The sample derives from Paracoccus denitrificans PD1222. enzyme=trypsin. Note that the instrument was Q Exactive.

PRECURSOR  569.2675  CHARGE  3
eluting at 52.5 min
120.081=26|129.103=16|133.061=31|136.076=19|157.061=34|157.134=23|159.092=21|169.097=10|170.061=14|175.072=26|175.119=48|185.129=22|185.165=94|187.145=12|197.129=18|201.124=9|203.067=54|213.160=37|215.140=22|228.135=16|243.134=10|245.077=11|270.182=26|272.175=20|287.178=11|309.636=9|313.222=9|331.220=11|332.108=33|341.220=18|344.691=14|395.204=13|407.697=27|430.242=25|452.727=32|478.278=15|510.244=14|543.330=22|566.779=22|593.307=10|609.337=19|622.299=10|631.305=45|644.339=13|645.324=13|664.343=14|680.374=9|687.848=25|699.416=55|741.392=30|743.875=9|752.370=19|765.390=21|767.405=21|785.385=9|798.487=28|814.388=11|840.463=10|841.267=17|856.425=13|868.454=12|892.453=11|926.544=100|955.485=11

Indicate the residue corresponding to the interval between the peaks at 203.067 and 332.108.
The two peaks differ by 129.041; this matches glutamate (E), residue mass 129.043.

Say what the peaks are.
175.119 → y(1)+ +R
331.220 → y(2)+ +R
287.178 → y(4)++ +LE
344.691 → y(5)++ +D
452.727 → y(7)++ +TD
510.244 → y(8)++ +D
566.779 → y(9)++ +I
631.305 → y(10)++ +E
687.848 → y(11)++ +I
752.370 → y(12)++ +E
203.067 → b(2)+ +SD
332.108 → b(3)+ +E
785.385 → y(6)-H2O+
622.299 → y(10)-H2O++
175.072 → a(2)+

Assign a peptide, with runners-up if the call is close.
SDEIEIDTDDLERR
How sure: 0.99
Probably mixed in: IVGAVGVIGPTR/2 at m/z 569.85, with b(2)+ 213.160, b(3)+ 270.182, b(4)+ 341.220, y(4)+ 430.242, y(7)+ 699.416, y(8)+ 798.487, y(10)+ 926.544